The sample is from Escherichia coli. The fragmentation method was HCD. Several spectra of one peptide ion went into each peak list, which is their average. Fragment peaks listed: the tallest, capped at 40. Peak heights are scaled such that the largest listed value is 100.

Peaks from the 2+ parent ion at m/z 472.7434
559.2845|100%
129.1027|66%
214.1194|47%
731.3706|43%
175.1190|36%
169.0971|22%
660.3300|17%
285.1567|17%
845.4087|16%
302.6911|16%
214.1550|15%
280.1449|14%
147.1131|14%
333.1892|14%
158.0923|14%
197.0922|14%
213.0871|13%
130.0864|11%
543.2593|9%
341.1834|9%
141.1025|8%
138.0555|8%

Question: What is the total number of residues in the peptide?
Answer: It has 9 residues.

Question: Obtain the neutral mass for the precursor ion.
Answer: 943.472 Da, calculated as (m/z − 1.00728) × 2.

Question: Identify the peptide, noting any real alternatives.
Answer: VNATPESAR
Reliability: very high, 99%

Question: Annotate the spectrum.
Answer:
m/z 158.09: y1-NH3
m/z 175.12: y1
m/z 197.09: b2-NH3
m/z 214.12: b2
m/z 280.14: y5++
m/z 285.16: b3
m/z 333.19: y3
m/z 559.28: y5
m/z 660.33: y6
m/z 731.37: y7
m/z 845.41: y8